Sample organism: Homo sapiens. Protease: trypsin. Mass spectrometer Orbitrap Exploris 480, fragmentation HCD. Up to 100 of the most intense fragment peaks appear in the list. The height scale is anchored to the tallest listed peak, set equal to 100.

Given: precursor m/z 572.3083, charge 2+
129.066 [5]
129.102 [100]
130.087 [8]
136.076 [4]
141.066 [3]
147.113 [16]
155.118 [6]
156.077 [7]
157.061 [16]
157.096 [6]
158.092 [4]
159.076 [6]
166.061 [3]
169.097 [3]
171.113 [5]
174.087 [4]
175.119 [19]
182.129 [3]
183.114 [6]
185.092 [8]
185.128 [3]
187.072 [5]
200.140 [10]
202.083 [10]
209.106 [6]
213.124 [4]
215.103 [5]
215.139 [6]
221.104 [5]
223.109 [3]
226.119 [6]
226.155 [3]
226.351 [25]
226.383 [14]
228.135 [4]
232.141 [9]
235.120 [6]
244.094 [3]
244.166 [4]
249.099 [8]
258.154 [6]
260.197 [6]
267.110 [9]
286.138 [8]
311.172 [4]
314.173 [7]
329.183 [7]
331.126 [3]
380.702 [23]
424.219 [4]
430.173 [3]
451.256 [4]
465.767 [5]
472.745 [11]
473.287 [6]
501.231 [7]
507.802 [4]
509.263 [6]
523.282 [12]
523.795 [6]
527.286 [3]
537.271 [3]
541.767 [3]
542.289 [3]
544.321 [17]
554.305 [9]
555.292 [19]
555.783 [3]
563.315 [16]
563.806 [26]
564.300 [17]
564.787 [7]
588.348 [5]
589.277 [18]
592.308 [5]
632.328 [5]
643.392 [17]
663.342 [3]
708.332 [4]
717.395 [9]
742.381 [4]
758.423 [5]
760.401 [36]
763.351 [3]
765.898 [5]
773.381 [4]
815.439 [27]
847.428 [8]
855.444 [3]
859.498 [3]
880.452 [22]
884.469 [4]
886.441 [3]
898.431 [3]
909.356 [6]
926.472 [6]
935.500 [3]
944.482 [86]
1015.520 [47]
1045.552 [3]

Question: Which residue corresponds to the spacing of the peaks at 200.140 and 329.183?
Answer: Here the gap is 129.043, a match for glutamate (E) with its residue mass of 129.043.

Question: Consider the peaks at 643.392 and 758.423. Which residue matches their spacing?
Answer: Taking the difference yields 115.031, in agreement with aspartate (D), residue mass 115.027.

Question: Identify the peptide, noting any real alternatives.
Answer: KAEGDVAALNR [0.99]

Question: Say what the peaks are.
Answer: 158.092: y1-17, 175.119: y1, 182.129: b2-18, 183.114: b2-17, 200.140: b2, 311.172: b3-18, 329.183: b3, 472.745: y9^2, 473.287: y4, 501.231: b5, 544.321: y5, 643.392: y6, 742.381: b8, 758.423: y7, 815.439: y8, 926.472: y9-18, 944.482: y9, 1015.520: y10

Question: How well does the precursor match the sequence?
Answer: The theoretical m/z is 572.3095, which gives an error of -2.0 ppm.